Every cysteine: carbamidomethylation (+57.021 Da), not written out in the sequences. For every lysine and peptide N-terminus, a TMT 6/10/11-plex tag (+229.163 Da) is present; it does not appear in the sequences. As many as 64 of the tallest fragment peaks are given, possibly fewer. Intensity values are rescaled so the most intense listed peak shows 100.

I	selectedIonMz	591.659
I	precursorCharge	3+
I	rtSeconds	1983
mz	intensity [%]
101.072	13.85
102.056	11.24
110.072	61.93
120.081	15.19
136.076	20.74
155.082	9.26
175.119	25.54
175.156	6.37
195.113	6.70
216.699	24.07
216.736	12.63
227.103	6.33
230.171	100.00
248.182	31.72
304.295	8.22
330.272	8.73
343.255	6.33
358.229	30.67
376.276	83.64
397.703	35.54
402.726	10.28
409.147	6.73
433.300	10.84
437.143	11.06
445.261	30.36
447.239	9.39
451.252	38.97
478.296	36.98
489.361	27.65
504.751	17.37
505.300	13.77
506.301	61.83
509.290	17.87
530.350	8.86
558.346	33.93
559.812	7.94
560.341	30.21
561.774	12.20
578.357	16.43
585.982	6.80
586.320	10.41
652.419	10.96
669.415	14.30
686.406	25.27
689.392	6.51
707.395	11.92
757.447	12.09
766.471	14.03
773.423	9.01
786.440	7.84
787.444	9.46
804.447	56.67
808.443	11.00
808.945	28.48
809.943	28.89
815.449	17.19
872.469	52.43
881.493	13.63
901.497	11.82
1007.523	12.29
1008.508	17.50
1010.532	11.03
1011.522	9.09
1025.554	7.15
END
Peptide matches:
  SQLQEGPPEW(+15.99)K (0.90)
Chemical formula: C74[13C]8H127N17[15N]2O24 | Theoretical neutral mass: 1771.9510 Da | Matched intensity: 43% | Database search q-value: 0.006 | Observed mass: 1771.955 Da | Order not fixed by the main ion series: S1-Q2
Assignments: {"376.276": "y1", "578.357": "y2", "707.395": "y3", "804.447": "y4", "402.726": "y4++", "901.497": "y5", "451.252": "y5++", "445.261": "b2", "558.346": "b3", "686.406": "b4", "815.449": "b5", "872.469": "b6", "560.341": "y2-H2O", "786.440": "y4-H2O", "530.350": "a3", "585.982": "parent-NH3+++", "101.072": "immonium Q", "102.056": "immonium E", "230.171": "tag ion", "586.320": "parent-NH3+++ isotope"}

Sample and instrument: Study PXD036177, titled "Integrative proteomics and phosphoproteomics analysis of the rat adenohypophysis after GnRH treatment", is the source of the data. Origin (species): Rattus norvegicus. Experimental condition: material: adenohypophysis; multiplexed conditions: negative control and GnRH (gonadorelin) treated. The digesting enzyme was trypsin. Instrument: Q Exactive HF; fragmentation: HCD.